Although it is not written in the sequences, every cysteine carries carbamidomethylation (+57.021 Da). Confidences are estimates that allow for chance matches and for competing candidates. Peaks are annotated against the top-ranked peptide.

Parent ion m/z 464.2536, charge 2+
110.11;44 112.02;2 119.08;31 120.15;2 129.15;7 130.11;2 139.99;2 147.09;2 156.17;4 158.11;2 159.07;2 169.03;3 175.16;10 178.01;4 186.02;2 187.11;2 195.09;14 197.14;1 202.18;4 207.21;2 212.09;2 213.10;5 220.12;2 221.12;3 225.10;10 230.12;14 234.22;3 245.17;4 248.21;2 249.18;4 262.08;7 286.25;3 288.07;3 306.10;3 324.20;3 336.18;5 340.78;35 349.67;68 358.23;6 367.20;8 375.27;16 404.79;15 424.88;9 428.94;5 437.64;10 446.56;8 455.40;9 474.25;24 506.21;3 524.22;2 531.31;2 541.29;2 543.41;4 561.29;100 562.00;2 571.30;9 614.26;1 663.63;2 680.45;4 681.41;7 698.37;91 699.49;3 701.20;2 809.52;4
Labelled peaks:
m/z 110.11: Imm-H
m/z 158.11: y1-NH3
m/z 175.16: y1
m/z 202.18: a2
m/z 212.09: b2-H2O
m/z 213.10: b2-NH3
m/z 230.12: b2
m/z 245.17: y2-NH3
m/z 262.08: y2
m/z 340.78: y6-H2O²⁺
m/z 349.67: y6²⁺
m/z 358.23: y3-NH3
m/z 367.20: b3
m/z 375.27: y3
m/z 404.79: y7-H2O²⁺
m/z 455.40: prec-H2O²⁺
m/z 474.25: y4
m/z 543.41: y5-H2O
m/z 561.29: y5
m/z 680.45: y6-H2O
m/z 681.41: y6-NH3
m/z 698.37: y6
m/z 699.49: y6 M+1
m/z 809.52: y7-NH3
Match: TQHSVLSR (high)
Modifications: none; Chemical formula: C38H66N14O13; Calculated monoisotopic mass: 926.4934 Da; Error: -0.8 ppm; Explained intensity: 73%; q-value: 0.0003; Precursor neutral mass: 926.493 Da

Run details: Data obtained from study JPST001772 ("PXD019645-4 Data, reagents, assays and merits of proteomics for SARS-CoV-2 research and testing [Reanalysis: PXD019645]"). Cleaved with trypsin. Run on Orbitrap Fusion Lumos. Low-resolution MS/MS; allow 0.5 m/z on fragment masses.